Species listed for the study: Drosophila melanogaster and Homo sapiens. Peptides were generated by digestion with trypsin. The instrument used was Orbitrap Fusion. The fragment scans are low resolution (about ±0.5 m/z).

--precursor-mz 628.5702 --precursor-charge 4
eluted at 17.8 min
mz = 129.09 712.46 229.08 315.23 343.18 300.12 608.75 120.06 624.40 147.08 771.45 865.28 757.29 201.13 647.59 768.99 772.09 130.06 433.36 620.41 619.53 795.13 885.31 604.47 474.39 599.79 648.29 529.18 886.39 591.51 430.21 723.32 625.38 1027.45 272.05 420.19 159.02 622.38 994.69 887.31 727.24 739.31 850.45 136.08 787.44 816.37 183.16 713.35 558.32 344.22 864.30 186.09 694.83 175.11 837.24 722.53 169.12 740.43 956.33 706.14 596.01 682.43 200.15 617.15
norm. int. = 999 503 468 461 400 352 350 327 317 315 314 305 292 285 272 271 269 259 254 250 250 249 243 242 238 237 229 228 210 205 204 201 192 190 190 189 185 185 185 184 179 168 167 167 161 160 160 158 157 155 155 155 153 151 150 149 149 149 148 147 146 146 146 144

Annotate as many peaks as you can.
y1 (175.11); b2-17 (183.16); b2 (200.15); y3 (343.18); b8^2+ (420.19); y5 (558.32); y11^2+ (608.75); precursor-18^4+ (624.40); b12^2+ (648.29); y13^2+ (723.32); y20^3+ (739.31); y21^3+ (771.45); y14^2+ (787.44); y7 (816.37); y15^2+ (837.24); y18^2+ (994.69)

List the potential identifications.
KAPVKAEDVEDIEEAAEESKPAR - 99%

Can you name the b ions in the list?
b2, b8 and b12.

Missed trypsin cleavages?
The chain stayed uncut after K1 and K5, which makes 2.